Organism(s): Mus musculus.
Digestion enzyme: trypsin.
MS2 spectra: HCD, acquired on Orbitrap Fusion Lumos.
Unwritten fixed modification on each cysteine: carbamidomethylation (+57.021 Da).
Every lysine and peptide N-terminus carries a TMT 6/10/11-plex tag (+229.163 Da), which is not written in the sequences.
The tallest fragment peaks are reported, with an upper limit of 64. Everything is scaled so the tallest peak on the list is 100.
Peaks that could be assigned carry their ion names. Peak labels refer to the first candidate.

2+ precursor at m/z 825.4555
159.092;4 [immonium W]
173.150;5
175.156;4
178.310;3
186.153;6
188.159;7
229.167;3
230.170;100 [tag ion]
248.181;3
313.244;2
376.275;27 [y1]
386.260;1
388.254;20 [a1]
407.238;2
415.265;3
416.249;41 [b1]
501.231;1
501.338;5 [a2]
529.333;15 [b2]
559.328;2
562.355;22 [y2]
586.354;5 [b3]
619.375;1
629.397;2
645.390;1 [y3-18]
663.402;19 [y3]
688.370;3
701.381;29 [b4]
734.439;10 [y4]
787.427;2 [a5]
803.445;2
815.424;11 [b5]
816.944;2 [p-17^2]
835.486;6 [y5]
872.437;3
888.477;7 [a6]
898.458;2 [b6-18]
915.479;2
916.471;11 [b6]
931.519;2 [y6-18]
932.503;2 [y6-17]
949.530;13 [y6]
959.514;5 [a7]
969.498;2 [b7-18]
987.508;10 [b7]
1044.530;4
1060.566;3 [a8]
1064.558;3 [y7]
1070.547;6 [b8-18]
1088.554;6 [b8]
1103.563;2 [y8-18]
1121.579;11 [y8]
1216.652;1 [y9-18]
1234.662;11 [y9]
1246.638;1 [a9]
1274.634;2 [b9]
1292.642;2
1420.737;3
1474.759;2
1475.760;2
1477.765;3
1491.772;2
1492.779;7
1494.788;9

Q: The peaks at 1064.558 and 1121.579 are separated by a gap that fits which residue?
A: Difference 57.021, in line with glycine (G) (residue mass 57.021).

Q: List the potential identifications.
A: WLGDNTATWK
Conf.: 99%